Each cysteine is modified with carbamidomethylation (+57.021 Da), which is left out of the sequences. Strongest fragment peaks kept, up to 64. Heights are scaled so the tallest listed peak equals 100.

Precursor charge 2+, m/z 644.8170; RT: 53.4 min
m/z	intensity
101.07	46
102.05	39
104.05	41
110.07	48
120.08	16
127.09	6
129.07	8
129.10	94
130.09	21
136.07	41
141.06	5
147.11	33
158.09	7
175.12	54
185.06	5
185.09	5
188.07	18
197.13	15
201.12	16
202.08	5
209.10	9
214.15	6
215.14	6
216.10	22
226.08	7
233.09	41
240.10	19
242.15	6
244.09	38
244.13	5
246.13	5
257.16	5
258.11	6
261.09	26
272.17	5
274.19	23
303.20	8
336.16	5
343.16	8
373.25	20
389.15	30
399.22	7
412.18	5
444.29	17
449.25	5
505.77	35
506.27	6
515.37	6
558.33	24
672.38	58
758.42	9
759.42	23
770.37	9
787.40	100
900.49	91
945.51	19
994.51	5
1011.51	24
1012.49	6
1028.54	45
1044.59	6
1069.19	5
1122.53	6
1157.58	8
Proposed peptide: MEQLDNNAVVR
Match confidence: low
Runners-up: MEQIDNNAVVR, low
Precursor neutral mass: 1287.619 Da
Peak labels for the first candidate: 787.40 y7; 900.49 y8; 672.38 y6; 175.12 y1; 101.07 Imm-Q; 1028.54 y9; 104.05 Imm-M; 233.09 a2; 102.05 Imm-E; 505.77 y9-H2O 2+; 389.15 b3; 261.09 b2; 558.33 y5; 1011.51 y9-NH3; 274.19 y2; 373.25 y3; 240.10 int(EQ-H2O); 444.29 y4; 770.37 y7-NH3; 1157.58 y10; 343.16 int(LDN); 158.09 y1-NH3; 506.27 y9-NH3 2+; 214.15 int(QL-CO); 242.15 int(QL); 258.11 int(EQ); 257.16 y2-NH3

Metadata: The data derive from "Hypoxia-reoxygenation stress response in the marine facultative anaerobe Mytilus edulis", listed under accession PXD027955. The sample was obtained from Mytilus edulis. Sample conditions: material: digestive gland mitochondria; extract: phosphoprotein enrichment; treatment: normoxic control. The peptides come from proteins digested with trypsin. Instrument for these spectra: Q Exactive.